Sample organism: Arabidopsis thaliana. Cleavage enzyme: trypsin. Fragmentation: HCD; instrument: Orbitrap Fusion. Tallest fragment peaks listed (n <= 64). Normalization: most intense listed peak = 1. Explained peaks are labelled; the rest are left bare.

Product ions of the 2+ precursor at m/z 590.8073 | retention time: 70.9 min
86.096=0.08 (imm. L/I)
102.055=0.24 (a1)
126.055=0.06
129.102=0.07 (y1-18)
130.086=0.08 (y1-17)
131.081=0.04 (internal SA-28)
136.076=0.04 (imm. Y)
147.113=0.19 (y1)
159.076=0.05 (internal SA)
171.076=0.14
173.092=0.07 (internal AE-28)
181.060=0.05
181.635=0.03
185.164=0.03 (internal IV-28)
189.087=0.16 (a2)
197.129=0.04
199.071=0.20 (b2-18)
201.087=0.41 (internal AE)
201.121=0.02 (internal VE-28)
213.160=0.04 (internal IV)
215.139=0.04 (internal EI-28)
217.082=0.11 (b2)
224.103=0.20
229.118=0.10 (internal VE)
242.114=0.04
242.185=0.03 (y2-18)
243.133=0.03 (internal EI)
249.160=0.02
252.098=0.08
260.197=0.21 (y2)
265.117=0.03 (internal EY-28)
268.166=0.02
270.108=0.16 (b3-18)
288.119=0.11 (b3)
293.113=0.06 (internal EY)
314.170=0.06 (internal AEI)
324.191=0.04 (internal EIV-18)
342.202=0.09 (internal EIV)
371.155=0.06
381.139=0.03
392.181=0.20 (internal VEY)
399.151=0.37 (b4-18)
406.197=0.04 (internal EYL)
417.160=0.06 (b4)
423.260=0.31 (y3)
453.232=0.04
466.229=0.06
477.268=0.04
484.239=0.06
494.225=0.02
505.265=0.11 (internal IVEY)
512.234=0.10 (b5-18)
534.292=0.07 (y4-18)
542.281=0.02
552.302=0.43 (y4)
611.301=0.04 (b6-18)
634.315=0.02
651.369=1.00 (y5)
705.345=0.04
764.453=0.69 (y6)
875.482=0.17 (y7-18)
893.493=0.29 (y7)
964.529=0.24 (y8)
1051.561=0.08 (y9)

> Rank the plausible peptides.
- ESAEIVEYLK | 99%

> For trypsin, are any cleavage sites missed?
No missed sites.